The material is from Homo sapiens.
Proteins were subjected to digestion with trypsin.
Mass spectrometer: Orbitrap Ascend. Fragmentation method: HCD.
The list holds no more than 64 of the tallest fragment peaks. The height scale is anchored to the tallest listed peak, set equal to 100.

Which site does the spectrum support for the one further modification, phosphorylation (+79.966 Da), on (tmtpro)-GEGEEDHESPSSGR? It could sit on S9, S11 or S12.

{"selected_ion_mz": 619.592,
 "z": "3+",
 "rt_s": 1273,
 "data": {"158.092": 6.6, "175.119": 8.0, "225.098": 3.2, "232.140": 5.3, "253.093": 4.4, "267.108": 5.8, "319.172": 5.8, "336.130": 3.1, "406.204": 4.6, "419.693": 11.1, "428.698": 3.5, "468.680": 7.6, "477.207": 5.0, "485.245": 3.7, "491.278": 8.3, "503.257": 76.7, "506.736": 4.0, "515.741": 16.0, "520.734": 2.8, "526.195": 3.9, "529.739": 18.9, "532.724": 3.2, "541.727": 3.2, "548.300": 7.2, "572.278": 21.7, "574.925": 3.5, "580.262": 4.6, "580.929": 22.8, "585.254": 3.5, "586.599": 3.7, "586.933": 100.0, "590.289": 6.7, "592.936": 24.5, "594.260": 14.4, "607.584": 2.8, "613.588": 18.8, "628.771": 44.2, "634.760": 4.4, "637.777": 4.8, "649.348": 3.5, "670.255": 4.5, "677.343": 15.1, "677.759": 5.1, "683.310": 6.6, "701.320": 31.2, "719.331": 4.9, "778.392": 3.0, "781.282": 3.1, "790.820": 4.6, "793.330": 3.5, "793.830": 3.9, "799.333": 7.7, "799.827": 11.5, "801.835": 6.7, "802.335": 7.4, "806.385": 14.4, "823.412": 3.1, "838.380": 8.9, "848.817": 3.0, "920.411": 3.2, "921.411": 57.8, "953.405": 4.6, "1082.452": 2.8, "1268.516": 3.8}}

The assignment to S9 agrees with y4 at 406.204, y5 at 503.257 and b9++ at 677.759, while the assignment to S11 does not. S9 accounts for y3 at 319.172, y5 at 503.257 and b9++ at 677.759, which S12 cannot do. The site is S9, and the peptide is written (tmtpro)-GEGEEDHES(ph)PSSGR.

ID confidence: confident, 99%
Peak labels:
158.092	y1-NH3
175.119	y1
225.098	internal-DH-CO
232.140	y2
253.093	internal-DH
267.108	internal-HE
319.172	y3
406.204	y4
419.693	y8-H3PO4++
468.680	y8++
477.207	y9-H3PO4++
485.245	y5-H2O
491.278	b2
503.257	y5
520.734	b7-H2O++
526.195	y9++
529.739	b7++
541.727	y10-H3PO4++
548.300	b3
572.278	y6-H3PO4
585.254	b8-H2O++
586.933	prec-H3PO4+++
594.260	b8++
613.588	prec-H2O+++
628.771	b9-H3PO4++
634.760	y12-H3PO4++
649.348	a4
670.255	y6
677.343	b4
677.759	b9++
701.320	y7-H3PO4
778.392	a5
781.282	y7-H2O
806.385	b5
838.380	y8-H3PO4
921.411	b6
953.405	y9-H3PO4
1082.452	y10-H3PO4
1268.516	y12-H3PO4